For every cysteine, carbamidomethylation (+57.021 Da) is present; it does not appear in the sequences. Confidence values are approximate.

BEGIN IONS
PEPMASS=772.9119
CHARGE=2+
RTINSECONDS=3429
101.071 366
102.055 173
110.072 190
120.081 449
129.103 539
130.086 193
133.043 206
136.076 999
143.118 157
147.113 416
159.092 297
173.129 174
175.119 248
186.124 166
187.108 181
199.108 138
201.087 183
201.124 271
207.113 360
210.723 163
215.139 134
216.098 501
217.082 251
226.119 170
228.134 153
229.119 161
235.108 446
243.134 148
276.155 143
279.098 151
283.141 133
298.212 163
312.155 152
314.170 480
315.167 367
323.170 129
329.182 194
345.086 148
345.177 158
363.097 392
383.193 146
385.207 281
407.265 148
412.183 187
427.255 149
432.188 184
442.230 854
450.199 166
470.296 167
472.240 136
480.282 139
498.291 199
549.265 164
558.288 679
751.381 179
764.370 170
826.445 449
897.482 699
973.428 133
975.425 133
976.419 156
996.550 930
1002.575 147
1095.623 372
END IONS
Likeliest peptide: YASQVVAGTNFFIK 0.99
Modifications: none
Elemental formula: C73H109N17O20
Calculated monoisotopic mass: 1543.8035 Da
Mass error: +3.7 ppm
Explained intensity: 44%
Bond coverage: 7 of 13
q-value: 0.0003
Neutral mass: 1543.809 Da
Termini: one end was not made by the enzyme
Residues whose order the peaks leave open: Y1-A2, S3-Q4, G8-F11, F12-I13
Assignments:
- imm(Q), 101.071
- imm(F), 120.081
- y(1)-H2O, 129.103
- y(1)-NH3, 130.086
- imm(Y), 136.076
- y(1), 147.113
- a(2), 207.113
- internal VAG, 228.134
- b(2), 235.108
- internal SQV, 315.167
- internal VAGT, 329.182
- y(3), 407.265
- b(4)-H2O, 432.188
- b(4), 450.199
- b(5), 549.265
- y(7), 826.445
- y(8), 897.482
- y(9), 996.550
- y(10), 1095.623

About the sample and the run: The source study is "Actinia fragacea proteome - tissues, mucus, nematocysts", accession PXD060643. The sample is from Actinia fragacea. Protein cleavage by trypsin. Fragmentation was carried out by HCD, with Q Exactive HF as the instrument.